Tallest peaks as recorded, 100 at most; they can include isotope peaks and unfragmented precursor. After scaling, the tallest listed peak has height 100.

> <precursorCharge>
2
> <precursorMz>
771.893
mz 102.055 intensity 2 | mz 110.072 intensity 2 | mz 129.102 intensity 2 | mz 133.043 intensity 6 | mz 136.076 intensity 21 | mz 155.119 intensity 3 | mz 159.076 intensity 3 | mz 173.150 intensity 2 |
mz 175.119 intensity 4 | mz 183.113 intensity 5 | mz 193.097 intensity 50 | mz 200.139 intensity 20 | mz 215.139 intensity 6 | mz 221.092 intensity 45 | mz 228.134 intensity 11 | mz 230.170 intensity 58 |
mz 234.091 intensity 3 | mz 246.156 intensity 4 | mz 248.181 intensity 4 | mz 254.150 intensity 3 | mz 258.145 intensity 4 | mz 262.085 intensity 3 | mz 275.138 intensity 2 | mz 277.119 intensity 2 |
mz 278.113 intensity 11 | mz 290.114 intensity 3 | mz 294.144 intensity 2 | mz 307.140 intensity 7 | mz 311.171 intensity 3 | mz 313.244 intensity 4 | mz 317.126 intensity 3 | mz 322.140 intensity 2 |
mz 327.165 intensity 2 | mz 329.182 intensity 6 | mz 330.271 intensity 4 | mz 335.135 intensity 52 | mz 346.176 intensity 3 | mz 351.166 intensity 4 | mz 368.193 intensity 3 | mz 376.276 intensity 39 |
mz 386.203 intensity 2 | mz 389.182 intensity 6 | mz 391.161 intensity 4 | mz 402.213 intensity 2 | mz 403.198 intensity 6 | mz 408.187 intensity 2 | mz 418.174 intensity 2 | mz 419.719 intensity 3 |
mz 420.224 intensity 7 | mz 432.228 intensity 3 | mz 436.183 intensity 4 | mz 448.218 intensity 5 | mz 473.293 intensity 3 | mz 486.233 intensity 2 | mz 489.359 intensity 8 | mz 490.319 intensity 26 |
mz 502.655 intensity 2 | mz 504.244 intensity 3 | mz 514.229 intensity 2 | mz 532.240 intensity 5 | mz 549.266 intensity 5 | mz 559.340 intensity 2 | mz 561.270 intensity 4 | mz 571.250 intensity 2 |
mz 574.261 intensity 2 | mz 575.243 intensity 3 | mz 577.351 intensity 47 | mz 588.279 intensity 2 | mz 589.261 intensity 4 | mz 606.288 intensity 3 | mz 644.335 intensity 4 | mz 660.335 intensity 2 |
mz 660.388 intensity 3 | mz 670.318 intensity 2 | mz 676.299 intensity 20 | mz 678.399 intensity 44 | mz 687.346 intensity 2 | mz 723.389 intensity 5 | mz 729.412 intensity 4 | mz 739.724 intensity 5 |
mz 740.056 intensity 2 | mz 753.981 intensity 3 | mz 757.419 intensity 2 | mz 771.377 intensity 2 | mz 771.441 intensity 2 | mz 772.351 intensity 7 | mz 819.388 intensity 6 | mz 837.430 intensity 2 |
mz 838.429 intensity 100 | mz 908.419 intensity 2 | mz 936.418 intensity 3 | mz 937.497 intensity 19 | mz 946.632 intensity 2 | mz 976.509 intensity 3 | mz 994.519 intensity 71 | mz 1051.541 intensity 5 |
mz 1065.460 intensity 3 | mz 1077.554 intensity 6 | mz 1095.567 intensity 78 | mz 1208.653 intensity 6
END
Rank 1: GYNITGVC[+57.0215]TSNK[+229.1629], probability 99%
Modified residues: carbamidomethylation on C8 and a TMT 6/10/11-plex tag on K12
Calculated mass: 1541.7711 Da
Intensity explained: 80%
Backbone bonds with an ion: 10 of 11
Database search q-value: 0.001
From protein: Ribose-5-phosphate isomerase A (rpiA, P66694)
Organism: Staphylococcus aureus
Order not fixed by the main ion series: G1-Y2
Peaks accounted for: 376.276: y1; 490.319: y2; 577.351: y3; 678.399: y4; 838.429: y5; 937.497: y6; 994.519: y7; 1095.567: y8; 1208.653: y9; 221.092: b2; 335.135: b3; 448.218: b4; 549.266: b5; 606.288: b6; 473.293: y2-NH3; 559.340: y3-H2O; 660.388: y4-H2O; 976.509: y7-H2O; 1077.554: y8-H2O; 317.126: b3-H2O; 532.240: b5-NH3; 588.279: b6-H2O; 589.261: b6-NH3; 687.346: b7-H2O; 193.097: a2; 307.140: a3; 420.224: a4; 159.076: int TG; 200.139: int NI-CO; 215.139: int IT; 228.134: int NI; 234.091: int C[+57.0215]T-CO; 258.145: int TGV; 262.085: int C[+57.0215]T; 278.113: int YN; 311.171: int NIT-H2O; 329.182: int NIT; 386.203: int NITG; 418.174: int TGVC[+57.0215]; 133.043: immonium C(cam); 136.076: immonium Y; 230.170: whole tag

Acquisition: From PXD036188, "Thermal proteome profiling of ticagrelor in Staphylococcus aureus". The sample material stems from Staphylococcus aureus. Recorded for this sample: tmt mix: ticagrelor doses and temperatures (2D thermal proteome profiling). The digest was prepared with trypsin. For these measurements the instrument was Q Exactive.